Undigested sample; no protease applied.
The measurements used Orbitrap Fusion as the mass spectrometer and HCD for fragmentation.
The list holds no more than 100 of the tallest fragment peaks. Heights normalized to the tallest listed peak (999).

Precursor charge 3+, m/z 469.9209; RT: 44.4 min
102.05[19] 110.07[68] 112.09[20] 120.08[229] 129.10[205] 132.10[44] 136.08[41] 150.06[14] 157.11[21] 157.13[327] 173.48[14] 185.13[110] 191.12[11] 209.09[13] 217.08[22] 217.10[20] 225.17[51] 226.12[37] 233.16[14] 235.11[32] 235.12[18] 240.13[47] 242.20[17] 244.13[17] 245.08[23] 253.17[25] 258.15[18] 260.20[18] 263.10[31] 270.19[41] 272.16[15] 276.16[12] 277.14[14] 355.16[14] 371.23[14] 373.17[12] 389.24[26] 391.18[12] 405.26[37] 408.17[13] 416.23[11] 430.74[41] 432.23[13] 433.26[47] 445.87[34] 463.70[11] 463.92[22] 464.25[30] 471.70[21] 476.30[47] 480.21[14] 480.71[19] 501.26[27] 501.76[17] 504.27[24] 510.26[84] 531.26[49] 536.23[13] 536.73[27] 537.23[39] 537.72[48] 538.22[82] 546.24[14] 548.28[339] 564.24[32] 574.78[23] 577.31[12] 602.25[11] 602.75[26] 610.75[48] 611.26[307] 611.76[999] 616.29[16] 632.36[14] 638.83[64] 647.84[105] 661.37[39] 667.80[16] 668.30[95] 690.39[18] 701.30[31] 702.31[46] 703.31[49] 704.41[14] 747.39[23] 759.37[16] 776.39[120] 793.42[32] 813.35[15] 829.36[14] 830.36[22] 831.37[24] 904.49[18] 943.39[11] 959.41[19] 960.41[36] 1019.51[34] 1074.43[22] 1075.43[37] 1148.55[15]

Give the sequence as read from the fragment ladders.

Neutral precursor mass: 1406.741 Da, from m/z 469.9209 at charge 3+.

The y series is read from the C-terminus and starts from water plus a proton (19.018):
y1 132.10: +113.08 = L/I
y2 260.20: +128.10 = K
y3 389.24: +129.04 = E
y4 504.27: +115.03 = D
y5 632.36: +128.09 = K
y6 747.39: +115.03 = D
Going from the last y ion to the whole peptide (MH+): 660.36 = residues not identified by this step

b series read N-terminus first; origin at a proton (1.007):
b2 270.19: +269.18 = tentatively L/I + R, order unknown
b3 433.26: +163.07 = Y
b4 548.28: +115.02 = D
b5 661.37: +113.09 = L/I
b6 776.39: +115.02 = D
b7 904.49: +128.10 = K
b8 1019.51: +115.02 = D
b9 1148.55: +129.04 = E
Whole peptide (MH+, less water) minus the last b ion: 241.19 = tentatively K + L/I, order unknown

Result: {269.18}YDLDKDEKL, incomplete where a mass is shown. I and L are not distinguished.

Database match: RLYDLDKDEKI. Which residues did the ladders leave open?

RL accounts for the 269.18 gap (calc. 269.185).
Whole peptide: calculated 1406.741 Da, measured 1406.741.

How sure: 99%
Peak identities: 102.05 [imm. E], 112.09 [imm. R-NH3], 132.10 [y1], 136.08 [imm. Y], 242.20 [a2], 253.17 [b2-NH3], 260.20 [y2], 270.19 [b2], 355.16 [int KDE-H2O], 371.23 [y3-H2O], 373.17 [int KDE], 389.24 [y3], 405.26 [a3], 416.23 [b3-NH3], 430.74 [y7^2+], 433.26 [b3], 463.92 [prec-H2O^3+], 464.25 [prec-NH3^3+], 501.26 [b8-H2O^2+], 504.27 [y4], 510.26 [b8^2+], 531.26 [b4-NH3], 548.28 [b4], 574.78 [b9^2+], 632.36 [y5], 638.83 [b10^2+], 661.37 [b5], 747.39 [y6], 759.37 [b6-NH3], 776.39 [b6], 904.49 [b7], 1019.51 [b8], 1148.55 [b9]